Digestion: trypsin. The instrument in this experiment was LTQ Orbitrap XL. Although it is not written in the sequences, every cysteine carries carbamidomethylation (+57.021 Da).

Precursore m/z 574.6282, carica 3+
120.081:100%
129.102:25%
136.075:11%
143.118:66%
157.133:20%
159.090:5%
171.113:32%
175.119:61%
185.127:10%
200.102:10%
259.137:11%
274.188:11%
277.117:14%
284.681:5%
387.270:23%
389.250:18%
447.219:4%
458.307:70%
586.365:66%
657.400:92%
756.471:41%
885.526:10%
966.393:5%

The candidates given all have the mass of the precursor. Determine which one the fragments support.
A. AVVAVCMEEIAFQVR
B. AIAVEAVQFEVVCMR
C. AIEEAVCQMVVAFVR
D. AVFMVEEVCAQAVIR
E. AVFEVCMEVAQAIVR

Which one? E, AVFEVCMEVAQAIVR. Matching the b and y ions to the spectrum gives 3 for A, 2 for B, 3 for C, 6 for D and 9 for E.

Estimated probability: 99%
Fragment annotation: immonium F (120.081), a2 (143.118), int AI-CO (157.133), b2 (171.113), y1 (175.119), int AI (185.127), int AQ (200.102), y2 (274.188), int FE (277.117), y3 (387.270), b4 (447.219), y4 (458.307), y5 (586.365), y6 (657.400), y7 (756.471)